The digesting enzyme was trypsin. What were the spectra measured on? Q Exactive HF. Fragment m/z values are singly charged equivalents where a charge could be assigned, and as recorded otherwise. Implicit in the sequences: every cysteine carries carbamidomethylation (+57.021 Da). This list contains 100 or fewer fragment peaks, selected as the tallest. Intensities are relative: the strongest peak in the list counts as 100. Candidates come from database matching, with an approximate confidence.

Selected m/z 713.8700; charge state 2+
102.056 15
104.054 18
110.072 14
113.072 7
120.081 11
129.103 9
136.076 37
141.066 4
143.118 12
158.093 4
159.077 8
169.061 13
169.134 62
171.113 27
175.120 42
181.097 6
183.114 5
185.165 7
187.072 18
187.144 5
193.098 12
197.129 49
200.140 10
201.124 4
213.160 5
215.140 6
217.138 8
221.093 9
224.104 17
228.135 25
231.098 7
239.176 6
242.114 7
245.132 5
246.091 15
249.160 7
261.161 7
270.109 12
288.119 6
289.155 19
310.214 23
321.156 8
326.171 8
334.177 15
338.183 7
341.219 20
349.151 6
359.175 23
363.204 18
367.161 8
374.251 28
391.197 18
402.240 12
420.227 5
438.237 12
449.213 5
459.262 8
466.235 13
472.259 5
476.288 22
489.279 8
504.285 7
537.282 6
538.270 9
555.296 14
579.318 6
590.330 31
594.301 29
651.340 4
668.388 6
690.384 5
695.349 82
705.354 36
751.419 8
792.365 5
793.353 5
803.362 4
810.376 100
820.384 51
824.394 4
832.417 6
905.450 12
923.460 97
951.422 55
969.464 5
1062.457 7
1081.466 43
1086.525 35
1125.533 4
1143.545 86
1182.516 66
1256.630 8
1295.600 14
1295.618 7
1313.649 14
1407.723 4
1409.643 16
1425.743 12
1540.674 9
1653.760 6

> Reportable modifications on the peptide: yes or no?
No modifications to list.

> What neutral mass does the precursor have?
Evaluating 2 × (m/z − 1.00728) gives 1425.725 Da.

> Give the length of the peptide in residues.
13 residues in total.

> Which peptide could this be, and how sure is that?
LGLGYLDTGAQYR
Confidence: almost certain

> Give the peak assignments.
  136.076 imm(Y)
  141.066 TG-H2O internal
  143.118 a(2)
  158.093 y(1)-NH3
  159.077 TG internal
  171.113 b(2)
  175.120 y(1)
  193.098 GY-CO internal
  221.093 GY internal
  228.135 GLG internal
  321.156 y(2)-NH3
  334.177 LGY internal
  338.183 y(2)
  341.219 b(4)
  391.197 GLGY internal
  449.213 y(3)-NH3
  476.288 a(5)
  504.285 b(5)
  537.282 y(4)
  594.301 y(5)
  695.349 y(6)
  705.354 precursor-NH3 2+
  792.365 y(7)-H2O
  793.353 y(7)-NH3
  810.376 y(7)
  905.450 y(8)-H2O
  923.460 y(8)
  1086.525 y(9)
  1125.533 y(10)-H2O
  1143.545 y(10)
  1256.630 y(11)
  1313.649 y(12)

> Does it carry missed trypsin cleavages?
Zero.